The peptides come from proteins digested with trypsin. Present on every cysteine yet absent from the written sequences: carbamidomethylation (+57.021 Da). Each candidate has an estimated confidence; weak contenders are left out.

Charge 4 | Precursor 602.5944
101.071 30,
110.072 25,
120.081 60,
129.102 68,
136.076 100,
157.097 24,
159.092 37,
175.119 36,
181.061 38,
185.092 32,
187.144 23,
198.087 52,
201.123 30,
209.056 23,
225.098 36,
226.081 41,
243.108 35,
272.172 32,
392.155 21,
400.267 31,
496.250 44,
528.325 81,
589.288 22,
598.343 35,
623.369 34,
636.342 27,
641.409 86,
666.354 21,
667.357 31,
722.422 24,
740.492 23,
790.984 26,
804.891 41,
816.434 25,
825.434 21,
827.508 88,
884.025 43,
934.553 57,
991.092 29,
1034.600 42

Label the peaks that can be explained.
101.071 a1
157.097 internal-PS-28
159.092 immonium W
175.119 y1
185.092 internal-PS
201.123 internal-SI
225.098 b2-18
226.081 b2-17
243.108 b2
272.172 y2
400.267 y3
528.325 y4
598.343 prec-17^4
623.369 y16^3
641.409 y5
722.422 y19^3
790.984 y14^2
825.434 b15-18^2
827.508 y7
884.025 y15^2
934.553 y16^2
991.092 y17^2
1034.600 y18^2

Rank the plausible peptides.
QNPSITWIRAQATISVLQKPR
Posterior probability: 0.99

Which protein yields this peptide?
Neuroplastin (Nptn, P97300), residues 129 to 149.

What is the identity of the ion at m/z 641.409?
That's y5 at m/z 641.409, in other words the last 5 residues (LQKPR), charge 1+.